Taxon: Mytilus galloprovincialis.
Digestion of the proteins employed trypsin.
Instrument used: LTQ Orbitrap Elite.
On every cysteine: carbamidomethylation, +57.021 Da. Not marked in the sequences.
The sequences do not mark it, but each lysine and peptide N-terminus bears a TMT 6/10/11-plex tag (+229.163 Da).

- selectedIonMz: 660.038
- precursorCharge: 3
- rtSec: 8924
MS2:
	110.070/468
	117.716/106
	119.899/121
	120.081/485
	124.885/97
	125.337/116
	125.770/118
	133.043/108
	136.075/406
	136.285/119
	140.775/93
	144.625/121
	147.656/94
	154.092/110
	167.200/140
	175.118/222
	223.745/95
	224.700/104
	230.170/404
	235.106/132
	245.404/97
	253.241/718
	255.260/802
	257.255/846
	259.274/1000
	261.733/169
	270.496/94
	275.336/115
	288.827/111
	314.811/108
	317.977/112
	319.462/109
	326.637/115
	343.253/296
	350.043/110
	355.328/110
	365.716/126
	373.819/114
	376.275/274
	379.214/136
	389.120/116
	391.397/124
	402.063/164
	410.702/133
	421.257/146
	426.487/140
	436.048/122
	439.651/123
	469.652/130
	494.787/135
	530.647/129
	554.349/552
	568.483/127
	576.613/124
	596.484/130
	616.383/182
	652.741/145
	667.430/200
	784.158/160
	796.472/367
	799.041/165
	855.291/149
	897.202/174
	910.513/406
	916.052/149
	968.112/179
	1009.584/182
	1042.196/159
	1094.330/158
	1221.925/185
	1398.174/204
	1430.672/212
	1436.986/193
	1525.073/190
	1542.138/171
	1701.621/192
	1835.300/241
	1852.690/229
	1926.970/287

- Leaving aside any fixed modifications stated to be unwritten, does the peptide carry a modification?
  No, there is none to report.

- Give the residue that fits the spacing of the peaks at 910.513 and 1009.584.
  Observed 99.071, residue mass 99.068, matched to valine (V).

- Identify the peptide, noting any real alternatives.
  IPNIENVGFSTSNK [confident]

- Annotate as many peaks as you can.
  imm F = 120.081, intact tag = 230.170, b1 = 343.253, y1 = 376.275, b3 = 554.349, b4 = 667.430, b5 = 796.472, b6 = 910.513, b7 = 1009.584